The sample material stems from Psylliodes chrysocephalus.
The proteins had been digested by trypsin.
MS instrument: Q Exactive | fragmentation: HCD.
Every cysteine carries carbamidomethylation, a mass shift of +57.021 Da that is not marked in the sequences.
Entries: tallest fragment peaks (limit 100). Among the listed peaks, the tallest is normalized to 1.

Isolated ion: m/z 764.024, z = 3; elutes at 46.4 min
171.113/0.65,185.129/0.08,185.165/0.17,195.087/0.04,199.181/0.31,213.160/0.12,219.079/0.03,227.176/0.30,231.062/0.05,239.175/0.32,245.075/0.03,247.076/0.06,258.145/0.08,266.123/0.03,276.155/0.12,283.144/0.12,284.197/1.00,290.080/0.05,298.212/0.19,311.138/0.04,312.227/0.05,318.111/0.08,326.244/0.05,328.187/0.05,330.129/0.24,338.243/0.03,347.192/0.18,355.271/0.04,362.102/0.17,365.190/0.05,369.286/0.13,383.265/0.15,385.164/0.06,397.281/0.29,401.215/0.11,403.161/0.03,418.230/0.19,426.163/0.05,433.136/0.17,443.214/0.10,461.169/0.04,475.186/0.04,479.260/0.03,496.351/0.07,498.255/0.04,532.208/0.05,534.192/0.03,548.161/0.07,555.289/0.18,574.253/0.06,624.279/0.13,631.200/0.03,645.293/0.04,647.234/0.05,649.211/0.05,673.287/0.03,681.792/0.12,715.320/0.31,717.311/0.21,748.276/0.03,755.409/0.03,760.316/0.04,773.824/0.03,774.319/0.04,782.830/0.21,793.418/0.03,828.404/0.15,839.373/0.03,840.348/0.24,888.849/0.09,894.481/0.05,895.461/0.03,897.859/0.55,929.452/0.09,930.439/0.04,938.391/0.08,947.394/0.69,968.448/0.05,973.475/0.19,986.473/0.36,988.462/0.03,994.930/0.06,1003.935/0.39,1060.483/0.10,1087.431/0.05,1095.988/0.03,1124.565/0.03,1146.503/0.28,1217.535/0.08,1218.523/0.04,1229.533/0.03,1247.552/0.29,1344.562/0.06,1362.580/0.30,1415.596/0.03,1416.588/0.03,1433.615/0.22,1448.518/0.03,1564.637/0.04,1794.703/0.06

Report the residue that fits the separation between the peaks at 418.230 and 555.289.
Delta = 137.059; match: histidine (H) (residue mass 137.059).

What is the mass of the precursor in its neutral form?
(m/z − 1.00728) × 3 = 2289.050 Da.

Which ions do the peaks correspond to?
171.113 b2
185.129 internal AI
185.165 internal LV-CO
199.181 internal IL-CO
213.160 internal LV
219.079 internal DM-CO
227.176 internal IL
231.062 internal DD
247.076 internal DM
258.145 y2-H2O
276.155 y2
284.197 b3
298.212 internal AIL
318.111 internal DMA
326.244 internal ILV
328.187 internal LVD
330.129 internal VDD
347.192 y3
362.102 internal DDM
369.286 a4
397.281 b4
418.230 y4
433.136 internal DDMA
443.214 internal LVDD
461.169 internal VDDM
496.351 b5
555.289 y5
624.279 y11²⁺
681.792 y12²⁺
715.320 y6
717.311 y13²⁺
773.824 y14-H2O²⁺
774.319 y14-NH3²⁺
782.830 y14²⁺
828.404 y7
840.348 y15²⁺
888.849 y16-H2O²⁺
897.859 y16²⁺
929.452 y8
938.391 y17-H2O²⁺
947.394 y17²⁺
986.473 y9
994.930 y18-H2O²⁺
1003.935 y18²⁺
1060.483 y19²⁺
1095.988 y20²⁺
1146.503 y10
1229.533 y11-H2O
1247.552 y11
1344.562 y12-H2O
1362.580 y12
1415.596 y13-H2O
1416.588 y13-NH3
1433.615 y13
1794.703 y16

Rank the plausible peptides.
VAILVDDMADTCGTICHAAEK
Confidence in the match: 99%
Could also be: none found

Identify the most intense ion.
m/z 284.197, ion b3, the first 3 residues (VAI), charge 1+.

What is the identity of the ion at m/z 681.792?
The signal at m/z 681.792 corresponds to y12²⁺, namely the last 12 residues (DTCGTICHAAEK), charge 2+.

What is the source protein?
ribose-phosphate diphosphokinase (PSYICH_LOCUS4971, A0A9P0CKQ8), residues 283 to 303.

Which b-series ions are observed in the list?
b2, b3, b4 and b5.